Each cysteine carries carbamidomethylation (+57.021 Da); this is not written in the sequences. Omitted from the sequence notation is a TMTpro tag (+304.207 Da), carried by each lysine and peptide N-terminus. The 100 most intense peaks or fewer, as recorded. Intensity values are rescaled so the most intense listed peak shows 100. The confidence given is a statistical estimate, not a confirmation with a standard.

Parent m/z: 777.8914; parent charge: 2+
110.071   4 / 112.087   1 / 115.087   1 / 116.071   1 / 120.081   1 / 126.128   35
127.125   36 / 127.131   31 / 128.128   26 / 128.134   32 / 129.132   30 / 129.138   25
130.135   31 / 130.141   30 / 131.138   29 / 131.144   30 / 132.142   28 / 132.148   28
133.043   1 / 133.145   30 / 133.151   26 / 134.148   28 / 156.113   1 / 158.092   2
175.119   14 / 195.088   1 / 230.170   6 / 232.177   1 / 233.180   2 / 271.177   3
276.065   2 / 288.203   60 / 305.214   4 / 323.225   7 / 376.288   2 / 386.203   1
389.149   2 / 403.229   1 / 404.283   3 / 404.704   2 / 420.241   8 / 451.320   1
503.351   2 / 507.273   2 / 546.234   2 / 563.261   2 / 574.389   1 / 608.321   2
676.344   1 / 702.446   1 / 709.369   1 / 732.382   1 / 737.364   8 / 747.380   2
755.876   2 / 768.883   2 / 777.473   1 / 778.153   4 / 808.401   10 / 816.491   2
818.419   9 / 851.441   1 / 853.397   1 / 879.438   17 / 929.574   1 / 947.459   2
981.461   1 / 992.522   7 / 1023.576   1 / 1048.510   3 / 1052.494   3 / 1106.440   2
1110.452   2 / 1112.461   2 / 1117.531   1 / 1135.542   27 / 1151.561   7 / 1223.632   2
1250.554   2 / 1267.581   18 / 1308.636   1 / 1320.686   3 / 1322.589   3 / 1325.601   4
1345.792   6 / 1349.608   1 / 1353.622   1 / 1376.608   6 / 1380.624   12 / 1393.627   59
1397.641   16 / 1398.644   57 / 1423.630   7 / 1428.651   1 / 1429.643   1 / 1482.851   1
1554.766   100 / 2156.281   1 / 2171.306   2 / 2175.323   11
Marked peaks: 1554.766 -> prec | 288.203 -> y2 | 127.125 -> reporter | 126.128 -> reporter | 128.134 -> reporter | 130.135 -> reporter | 127.131 -> reporter | 131.144 -> reporter | 133.145 -> reporter | 129.132 -> reporter | 130.141 -> reporter | 131.138 -> reporter | 132.142 -> reporter | 132.148 -> reporter | 134.148 -> reporter | 1135.542 -> y10 | 133.151 -> reporter | 128.128 -> reporter | 129.138 -> reporter | 1267.581 -> b9 | 879.438 -> b6 | 175.119 -> y1 | 808.401 -> b5 | 818.419 -> y7 | 737.364 -> b4 | 420.241 -> b1 | 992.522 -> b7 | 305.214 -> whole tag | 271.177 -> y2-NH3 | 1048.510 -> y9 | 546.234 -> y4-NH3 | 947.459 -> y8 | 768.883 -> prec-H2O++ | 389.149 -> internal ICD | 608.321 -> b3 | 158.092 -> y1-NH3 | 747.380 -> y6 | 507.273 -> b2 | 563.261 -> y4 | 403.229 -> y3 | 133.043 -> immonium C(cam) | 676.344 -> y5 | 709.369 -> a4 | 386.203 -> y3-NH3 | 851.441 -> a6 | 112.087 -> immonium R-NH3 | 1117.531 -> y10-H2O
Top candidate: DSTEAAICDIR - confident
Modifications: only the fixed ones; Monoisotopic mass: 1553.7680 Da; Error: +0.2 ppm; Share of listed intensity explained: 75%; Bond coverage: 10 of 10; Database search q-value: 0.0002; Protein's organism: Rattus norvegicus; Precursor neutral mass: 1553.768 Da; Order not shown by the fragments: none
Looks chimeric with: VVAQNICQYR (2+, m/z 777.92): 503.351 -> b2 | 574.389 -> b3 | 702.446 -> b4 | 816.491 -> b5 | 853.397 -> y6 | 929.574 -> b6 | 981.461 -> y7 | 1052.494 -> y8 | 1151.561 -> y9

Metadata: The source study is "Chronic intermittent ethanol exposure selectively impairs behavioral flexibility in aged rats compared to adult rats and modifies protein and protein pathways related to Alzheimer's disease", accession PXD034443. Sample organism: Rattus norvegicus. Conditions of this sample: material: hippocampus; time: young adult (8 weeks old at start); tmt mix: ethanol gavage and water gavage rats; fraction: 7. Digestion was done with trypsin. Spectrometer: Q Exactive HF.